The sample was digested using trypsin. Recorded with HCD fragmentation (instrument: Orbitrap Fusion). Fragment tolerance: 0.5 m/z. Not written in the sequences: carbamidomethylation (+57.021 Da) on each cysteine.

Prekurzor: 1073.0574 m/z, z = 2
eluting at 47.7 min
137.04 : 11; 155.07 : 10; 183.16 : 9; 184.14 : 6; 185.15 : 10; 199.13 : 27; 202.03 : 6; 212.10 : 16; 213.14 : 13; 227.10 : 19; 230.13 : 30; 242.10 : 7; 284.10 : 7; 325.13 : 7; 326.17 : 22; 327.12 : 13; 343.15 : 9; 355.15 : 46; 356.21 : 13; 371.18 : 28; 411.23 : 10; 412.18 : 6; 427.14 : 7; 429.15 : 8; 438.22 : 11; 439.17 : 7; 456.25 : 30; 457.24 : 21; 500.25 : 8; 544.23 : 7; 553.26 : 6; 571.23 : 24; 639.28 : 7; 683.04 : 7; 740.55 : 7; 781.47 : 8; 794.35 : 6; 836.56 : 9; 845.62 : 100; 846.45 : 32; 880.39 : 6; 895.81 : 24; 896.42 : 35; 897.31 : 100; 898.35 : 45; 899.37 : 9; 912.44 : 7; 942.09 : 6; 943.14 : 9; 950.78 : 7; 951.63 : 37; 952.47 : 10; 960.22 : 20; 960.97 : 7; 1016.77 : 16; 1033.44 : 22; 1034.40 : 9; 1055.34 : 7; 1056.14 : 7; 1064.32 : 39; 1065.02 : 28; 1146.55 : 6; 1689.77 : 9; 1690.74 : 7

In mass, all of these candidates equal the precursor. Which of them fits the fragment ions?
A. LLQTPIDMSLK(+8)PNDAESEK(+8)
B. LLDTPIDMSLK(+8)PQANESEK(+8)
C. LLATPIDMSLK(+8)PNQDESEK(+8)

A, i.e. LLQTPIDMSLK(+8)PNDAESEK(+8).

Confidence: very high
Peak assignments: 137.04 -> y(1)-H2O; 155.07 -> y(1); 199.13 -> a(2); 227.10 -> b(2); 284.10 -> y(2); 355.15 -> b(3); 356.21 -> b(3) 13C; 371.18 -> y(3); 438.22 -> b(4)-H2O; 456.25 -> b(4); 500.25 -> y(4); 553.26 -> b(5); 571.23 -> y(5); 683.04 -> y(12) 2+; 740.55 -> y(13) 2+; 781.47 -> b(7); 836.56 -> y(15)-H2O 2+; 845.62 -> y(15) 2+; 880.39 -> y(8)-NH3; 896.42 -> y(16) 2+; 897.31 -> y(8); 898.35 -> y(8) 13C; 912.44 -> b(8); 960.22 -> y(17) 2+; 1016.77 -> y(18) 2+; 1033.44 -> y(9); 1034.40 -> y(9) 13C; 1064.32 -> p-H2O 2+; 1065.02 -> p-NH3 2+; 1146.55 -> y(10); 1689.77 -> y(15); 1690.74 -> y(15) 13C